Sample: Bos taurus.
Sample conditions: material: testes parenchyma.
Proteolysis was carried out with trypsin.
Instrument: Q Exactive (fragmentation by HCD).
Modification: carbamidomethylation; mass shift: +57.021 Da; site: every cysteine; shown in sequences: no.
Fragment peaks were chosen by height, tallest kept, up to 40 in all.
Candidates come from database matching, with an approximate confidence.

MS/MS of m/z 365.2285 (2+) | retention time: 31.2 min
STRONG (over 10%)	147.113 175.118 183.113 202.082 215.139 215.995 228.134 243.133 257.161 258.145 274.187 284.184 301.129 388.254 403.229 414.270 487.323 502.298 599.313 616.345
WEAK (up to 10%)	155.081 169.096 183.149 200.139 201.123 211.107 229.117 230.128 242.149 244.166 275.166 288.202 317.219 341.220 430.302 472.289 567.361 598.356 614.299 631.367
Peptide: ELVLAGK (60%); else EIVIAGK (30%)
The I/L forms fit the peaks equally well.
Neutral mass: 728.442 Da
Peaks accounted for, assuming the first:
m/z 147.113: y1 +K
m/z 388.254: y4 +LAG
m/z 487.323: y5 +V
m/z 244.166: y5++
m/z 243.133: b2 +EL
m/z 257.161: y3-H2O
m/z 258.145: y3-NH3
m/z 215.139: a2
m/z 242.149: int LAG
m/z 341.220: int VLAG